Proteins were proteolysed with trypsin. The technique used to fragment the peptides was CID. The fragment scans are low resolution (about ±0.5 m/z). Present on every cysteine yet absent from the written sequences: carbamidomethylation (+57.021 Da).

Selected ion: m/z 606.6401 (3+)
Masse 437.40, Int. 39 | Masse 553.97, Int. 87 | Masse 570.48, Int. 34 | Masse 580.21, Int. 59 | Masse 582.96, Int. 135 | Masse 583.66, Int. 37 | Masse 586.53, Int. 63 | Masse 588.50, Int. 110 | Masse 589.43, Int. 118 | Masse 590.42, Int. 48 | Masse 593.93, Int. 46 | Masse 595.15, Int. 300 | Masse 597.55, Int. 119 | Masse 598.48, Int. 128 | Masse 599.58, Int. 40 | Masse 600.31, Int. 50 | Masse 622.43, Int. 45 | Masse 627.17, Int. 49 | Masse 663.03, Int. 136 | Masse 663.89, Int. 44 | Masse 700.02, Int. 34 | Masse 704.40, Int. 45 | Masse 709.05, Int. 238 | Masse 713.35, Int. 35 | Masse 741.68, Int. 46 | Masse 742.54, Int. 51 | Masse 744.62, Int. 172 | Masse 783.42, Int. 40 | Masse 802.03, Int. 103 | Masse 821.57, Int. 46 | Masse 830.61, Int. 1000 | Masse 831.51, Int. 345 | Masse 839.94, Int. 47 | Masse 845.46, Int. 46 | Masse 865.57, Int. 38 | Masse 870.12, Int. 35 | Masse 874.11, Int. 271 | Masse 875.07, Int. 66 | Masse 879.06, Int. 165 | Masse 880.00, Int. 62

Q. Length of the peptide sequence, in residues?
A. The peptide has 17 residues.

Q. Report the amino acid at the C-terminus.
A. K, lysine.

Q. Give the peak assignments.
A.
588.50	y5
663.03	y12 2+
744.62	y13 2+
802.03	y14 2+
830.61	y15 2+
553.97	y15 3+
874.11	y16 2+
582.96	y16 3+

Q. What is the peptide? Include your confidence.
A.
- ASGDYATIISHNPDTKK [99%]

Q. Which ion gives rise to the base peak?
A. The peak at m/z 830.61 is assigned to y15 2+, which represents the last 15 residues (GDYATIISHNPDTKK), charge 2+.